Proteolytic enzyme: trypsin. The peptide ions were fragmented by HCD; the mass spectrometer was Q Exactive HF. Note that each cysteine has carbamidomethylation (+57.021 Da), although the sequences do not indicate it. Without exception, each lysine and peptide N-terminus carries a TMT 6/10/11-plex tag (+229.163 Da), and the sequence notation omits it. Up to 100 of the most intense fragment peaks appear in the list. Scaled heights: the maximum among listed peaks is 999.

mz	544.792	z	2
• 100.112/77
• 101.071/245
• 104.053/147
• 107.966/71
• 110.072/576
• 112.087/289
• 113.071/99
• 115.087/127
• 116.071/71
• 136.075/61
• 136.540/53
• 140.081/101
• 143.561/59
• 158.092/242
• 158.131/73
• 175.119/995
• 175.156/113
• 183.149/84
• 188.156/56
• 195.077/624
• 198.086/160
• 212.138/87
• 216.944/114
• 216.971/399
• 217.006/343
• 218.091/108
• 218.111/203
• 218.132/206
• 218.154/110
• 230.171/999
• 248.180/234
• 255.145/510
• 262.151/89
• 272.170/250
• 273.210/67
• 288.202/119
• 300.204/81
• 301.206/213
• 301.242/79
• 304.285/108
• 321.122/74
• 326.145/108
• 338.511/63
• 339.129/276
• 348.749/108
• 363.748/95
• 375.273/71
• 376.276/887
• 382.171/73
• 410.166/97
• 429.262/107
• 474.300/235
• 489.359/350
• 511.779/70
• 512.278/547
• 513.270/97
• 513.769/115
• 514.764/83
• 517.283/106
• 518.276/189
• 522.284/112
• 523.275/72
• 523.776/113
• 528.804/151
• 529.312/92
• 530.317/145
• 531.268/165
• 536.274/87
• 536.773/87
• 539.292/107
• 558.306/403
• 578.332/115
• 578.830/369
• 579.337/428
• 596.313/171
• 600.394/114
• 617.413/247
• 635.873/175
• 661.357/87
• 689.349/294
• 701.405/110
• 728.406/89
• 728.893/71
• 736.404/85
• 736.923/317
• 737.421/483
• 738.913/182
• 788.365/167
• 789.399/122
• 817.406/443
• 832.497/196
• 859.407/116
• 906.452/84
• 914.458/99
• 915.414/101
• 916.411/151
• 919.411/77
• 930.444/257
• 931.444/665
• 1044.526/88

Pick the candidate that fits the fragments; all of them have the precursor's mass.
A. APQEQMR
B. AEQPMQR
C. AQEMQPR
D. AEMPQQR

Choice C (AQEMQPR). The counts of b and y ions that match are 4 for A, 6 for B, 10 for C and 4 for D.

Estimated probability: 95%
Identified fragments: 101.071 -> imm. Q, 104.053 -> imm. M, 112.087 -> imm. R-17, 158.092 -> y1-17, 175.119 -> y1, 230.171 -> cleaved tag, 255.145 -> y2-17, 272.170 -> y2, 273.210 -> a1, 301.206 -> b1, 429.262 -> b2, 530.317 -> a3, 531.268 -> y4, 536.274 -> p-17(2+), 536.773 -> p-17(2+) M+1, 558.306 -> b3, 689.349 -> b4, 788.365 -> y6, 817.406 -> b5, 914.458 -> b6